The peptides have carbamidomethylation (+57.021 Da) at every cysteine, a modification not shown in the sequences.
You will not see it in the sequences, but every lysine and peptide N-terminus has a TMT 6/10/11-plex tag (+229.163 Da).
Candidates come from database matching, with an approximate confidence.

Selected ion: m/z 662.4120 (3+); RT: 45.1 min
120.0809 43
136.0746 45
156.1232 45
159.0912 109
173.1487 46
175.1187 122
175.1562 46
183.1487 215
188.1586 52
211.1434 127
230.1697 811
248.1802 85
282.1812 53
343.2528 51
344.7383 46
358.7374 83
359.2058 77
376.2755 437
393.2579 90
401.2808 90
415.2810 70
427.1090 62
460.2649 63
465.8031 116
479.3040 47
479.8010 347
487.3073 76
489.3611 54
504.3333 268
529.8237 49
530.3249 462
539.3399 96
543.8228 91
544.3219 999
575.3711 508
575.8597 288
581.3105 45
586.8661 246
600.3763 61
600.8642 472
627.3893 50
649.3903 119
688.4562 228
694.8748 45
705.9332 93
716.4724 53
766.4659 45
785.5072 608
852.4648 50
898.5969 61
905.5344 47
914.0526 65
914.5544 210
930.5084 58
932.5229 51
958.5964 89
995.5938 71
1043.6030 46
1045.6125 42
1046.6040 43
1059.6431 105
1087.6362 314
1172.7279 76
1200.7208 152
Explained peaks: 376.28 (y1 +K), 504.33 (y2 +Q), 575.37 (y3 +A), 688.46 (y4 +L), 785.51 (y5 +P), 393.26 (y5^2+), 898.60 (y6 +L), 716.47 (b2 +EK), 358.74 (b2^2+), 415.28 (b3^2+ +L), 958.60 (b4 +E), 479.80 (b4^2+), 1087.64 (b5 +E), 544.32 (b5^2+), 1200.72 (b6 +L), 600.86 (b6^2+), 649.39 (b7^2+ +P), 705.93 (b8^2+ +L), 487.31 (y2-NH3), 1059.64 (a5), 1172.73 (a6), 183.15 (int(LP-CO)), 211.14 (int(LP)), 282.18 (int(PLA)), 230.17 (cleaved tag)
Rank 1: EKLEELPLAQK, probability 99%
Mods: only the fixed ones | Chemical formula: C82[13C]12H160N17[15N]3O25 | Monoisotopic mass: 1984.2177 Da | Mass error: -1.8 ppm | Source protein: Cytoplasmic dynein 2 intermediate chain 1 (DYNC2I1, Q8WVS4) | Protein's organism: Homo sapiens

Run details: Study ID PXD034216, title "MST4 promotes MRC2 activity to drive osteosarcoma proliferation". Source organism: Homo sapiens. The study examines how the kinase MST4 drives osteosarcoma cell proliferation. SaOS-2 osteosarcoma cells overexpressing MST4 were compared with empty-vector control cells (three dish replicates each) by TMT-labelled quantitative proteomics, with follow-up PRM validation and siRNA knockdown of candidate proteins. Sample conditions: strain: SaOS-2; material: osteosarcoma cells; tmt mix: MST4 overexpression and empty vector control, three replicates each. Enzyme used for proteolysis: trypsin. Instrument: Orbitrap Fusion (fragmentation by HCD).